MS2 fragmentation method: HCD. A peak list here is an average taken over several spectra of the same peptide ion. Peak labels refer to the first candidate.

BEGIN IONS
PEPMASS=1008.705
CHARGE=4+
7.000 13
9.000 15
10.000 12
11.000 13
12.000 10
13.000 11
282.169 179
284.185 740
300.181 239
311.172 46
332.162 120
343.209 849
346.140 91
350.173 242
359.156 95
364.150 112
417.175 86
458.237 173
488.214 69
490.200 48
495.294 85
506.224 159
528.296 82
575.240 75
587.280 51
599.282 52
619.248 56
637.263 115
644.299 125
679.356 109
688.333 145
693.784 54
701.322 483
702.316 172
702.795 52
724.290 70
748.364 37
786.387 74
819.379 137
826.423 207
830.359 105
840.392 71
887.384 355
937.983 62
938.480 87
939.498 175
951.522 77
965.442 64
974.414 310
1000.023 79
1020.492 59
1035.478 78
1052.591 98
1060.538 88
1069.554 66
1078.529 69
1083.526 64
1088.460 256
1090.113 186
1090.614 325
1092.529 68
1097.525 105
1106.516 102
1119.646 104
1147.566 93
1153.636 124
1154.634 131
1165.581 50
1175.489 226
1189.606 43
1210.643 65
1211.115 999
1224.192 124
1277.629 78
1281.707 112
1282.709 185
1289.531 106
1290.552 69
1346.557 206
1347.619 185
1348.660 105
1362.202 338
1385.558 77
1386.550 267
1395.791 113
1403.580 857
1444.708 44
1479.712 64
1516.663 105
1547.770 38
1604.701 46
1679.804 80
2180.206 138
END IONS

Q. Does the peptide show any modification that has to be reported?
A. No modifications to list.

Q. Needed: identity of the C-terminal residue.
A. Arginine, symbol R.

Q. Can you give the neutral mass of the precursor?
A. That works out to 4030.791 Da: (m/z − 1.00728) × 4.

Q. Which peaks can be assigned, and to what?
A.
343.209,y3
458.237,y4
587.280,y5
644.299,y6
701.322,y7
830.359,y8
887.384,y9
974.414,y10
1088.460,y11
1175.489,y12
1289.531,y13
1346.557,y14
1403.580,y15
1516.663,y16
364.150,b3
506.224,b5
637.263,b6
724.290,b7
965.442,b10
1078.529,b11
1092.529,b22++
1386.550,y15-NH3
693.784,y15-NH3++
346.140,b3-H2O
417.175,b4-H2O
488.214,b5-H2O
619.248,b6-H2O
819.379,b8-H2O
1147.566,b12-H2O
1083.526,b22-H2O++
332.162,internal MSI
359.156,internal DTAA
702.316,y7 M+1
1290.552,y13 M+1

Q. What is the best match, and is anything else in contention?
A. FDTAAMSIGALSPEAHEALAEAMNSIGGNSNSGEGGEDPAR [99%]

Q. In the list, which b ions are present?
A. b3, b5, b6, b7, b10, b11 and b22.

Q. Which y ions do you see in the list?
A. y3, y4, y5, y6, y7, y8, y9, y10, y11, y12, y13, y14, y15 and y16.

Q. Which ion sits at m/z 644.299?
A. At m/z 644.299 the ion is y6, which denotes the last 6 residues (GEDPAR), charge 1+.

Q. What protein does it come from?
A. Glutamate synthase [NADPH] large chain (gltB, P09831), residues 858 to 898.